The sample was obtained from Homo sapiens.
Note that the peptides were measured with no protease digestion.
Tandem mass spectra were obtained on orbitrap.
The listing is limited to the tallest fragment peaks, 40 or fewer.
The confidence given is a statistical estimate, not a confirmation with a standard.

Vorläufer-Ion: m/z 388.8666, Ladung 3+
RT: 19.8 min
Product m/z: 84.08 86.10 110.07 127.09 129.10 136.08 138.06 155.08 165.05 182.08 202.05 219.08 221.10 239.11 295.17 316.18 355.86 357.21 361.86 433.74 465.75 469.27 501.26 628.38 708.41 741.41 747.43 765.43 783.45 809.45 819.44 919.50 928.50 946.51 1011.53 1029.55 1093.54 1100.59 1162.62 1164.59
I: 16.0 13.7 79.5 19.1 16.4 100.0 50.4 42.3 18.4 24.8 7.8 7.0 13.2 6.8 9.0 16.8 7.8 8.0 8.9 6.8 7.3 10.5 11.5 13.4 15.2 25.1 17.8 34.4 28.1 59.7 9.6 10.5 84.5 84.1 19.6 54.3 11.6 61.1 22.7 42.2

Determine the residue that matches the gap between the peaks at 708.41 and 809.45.
The residue mass of threonine (T) is 101.05, which matches the gap of 101.04.

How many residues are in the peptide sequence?
Length: 9 residues.

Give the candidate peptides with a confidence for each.
AM[+15.9949]HTLREKY
Estimated confidence: very high

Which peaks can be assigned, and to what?
84.08,immonium K-NH3
86.10,immonium L/I
110.07,immonium H
136.08,immonium Y
155.08,b2-CH4SO
182.08,y1
219.08,b2
221.10,internal HT-H2O
239.11,internal HT
316.18,y7 3+
708.41,y5
809.45,y6
928.50,y7-H2O
946.51,y7
1029.55,y8-CH4SO
1093.54,y8
1164.59,precursor